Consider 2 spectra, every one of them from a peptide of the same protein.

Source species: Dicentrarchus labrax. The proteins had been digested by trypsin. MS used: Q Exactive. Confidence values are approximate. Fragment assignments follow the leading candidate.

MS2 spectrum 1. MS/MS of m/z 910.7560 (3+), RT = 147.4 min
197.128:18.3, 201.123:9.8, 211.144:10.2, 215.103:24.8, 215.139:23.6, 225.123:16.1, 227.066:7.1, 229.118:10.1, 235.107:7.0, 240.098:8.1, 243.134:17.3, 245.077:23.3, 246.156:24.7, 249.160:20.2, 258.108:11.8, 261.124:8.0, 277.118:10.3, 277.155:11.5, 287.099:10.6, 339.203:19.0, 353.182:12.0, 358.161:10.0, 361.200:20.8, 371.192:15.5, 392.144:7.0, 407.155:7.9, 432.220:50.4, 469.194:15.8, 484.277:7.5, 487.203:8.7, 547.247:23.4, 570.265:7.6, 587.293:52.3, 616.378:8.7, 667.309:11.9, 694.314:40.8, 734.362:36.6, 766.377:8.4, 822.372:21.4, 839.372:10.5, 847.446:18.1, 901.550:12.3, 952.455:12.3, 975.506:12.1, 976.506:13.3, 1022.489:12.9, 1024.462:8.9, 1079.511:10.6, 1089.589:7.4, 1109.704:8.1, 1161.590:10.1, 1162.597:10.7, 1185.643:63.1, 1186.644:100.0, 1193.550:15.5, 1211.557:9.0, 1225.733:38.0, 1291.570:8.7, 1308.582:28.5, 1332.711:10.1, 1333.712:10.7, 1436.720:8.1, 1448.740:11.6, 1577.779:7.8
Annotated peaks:
y2 +AR 246.16
y4 +GE 432.22
y5 +D 547.25
y6 +F 694.31
y7 +Q 822.37
y9 +IS 1022.49
y10 +G 1079.51
y11 +N 1193.55
y12 +D 1308.58
b2 +LY 277.16
b5 +ENF 667.31
b6 +V 766.38
b8 +EE 1024.46
a2 249.16
int. GEA-H2O 240.10
int. GEA 258.11
int. DNG 287.10
int. VEE 358.16
int. YEN 407.16
Match: LYENFVEEVDAIDNGISQFDGEAR
Match confidence: very strong

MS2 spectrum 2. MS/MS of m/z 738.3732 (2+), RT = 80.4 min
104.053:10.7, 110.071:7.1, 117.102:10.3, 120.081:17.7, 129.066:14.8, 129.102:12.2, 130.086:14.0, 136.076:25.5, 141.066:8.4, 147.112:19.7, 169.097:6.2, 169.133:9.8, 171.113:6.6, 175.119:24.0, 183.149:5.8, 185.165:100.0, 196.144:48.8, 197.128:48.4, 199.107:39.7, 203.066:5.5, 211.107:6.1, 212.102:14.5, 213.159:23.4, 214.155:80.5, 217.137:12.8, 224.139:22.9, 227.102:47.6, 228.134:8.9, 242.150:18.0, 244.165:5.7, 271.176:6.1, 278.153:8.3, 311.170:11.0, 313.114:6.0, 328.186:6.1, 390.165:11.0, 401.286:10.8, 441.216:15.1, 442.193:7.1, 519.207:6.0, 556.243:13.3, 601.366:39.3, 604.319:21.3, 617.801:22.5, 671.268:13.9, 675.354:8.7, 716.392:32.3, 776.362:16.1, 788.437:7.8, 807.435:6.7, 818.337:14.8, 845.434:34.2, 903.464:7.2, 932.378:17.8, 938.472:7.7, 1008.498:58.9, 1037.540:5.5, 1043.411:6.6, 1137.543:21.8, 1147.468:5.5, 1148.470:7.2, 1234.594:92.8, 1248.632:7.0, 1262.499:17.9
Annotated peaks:
y1 +R 175.12
y3 +II 401.29
y5 +AE 601.37
y6 +D 716.39
y7 +E 845.43
y8 +Y 1008.50
y9 +E 1137.54
y10 +P 1234.59
y10++ 617.80
b2 +QL 242.15
y2-NH3 271.18
b2-H2O 224.14
a2 214.16
int. PEY 390.17
int. PEYE 519.21
immonium Y 136.08
Match: QLPEYEDAEIIR
Match confidence: very strong
Probably mixed in: LVDSQNFDDYMK (2+, m/z 737.83): y1 147.11, b2 213.16, y2 278.15, b3 328.19, y3 441.22, y4 556.24, y5 671.27, y6 818.34, y7 932.38, y9 1147.47, y10 1262.50

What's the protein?
Uncharacterized protein (myg1, A0A8C4F4U6).

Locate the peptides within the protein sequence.
QLPEYEDAEIIR (89-100), LYENFVEEVDAIDNGISQFDGEAR (186-209).

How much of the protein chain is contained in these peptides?
They account for 36 of the protein's 399 residues (9%).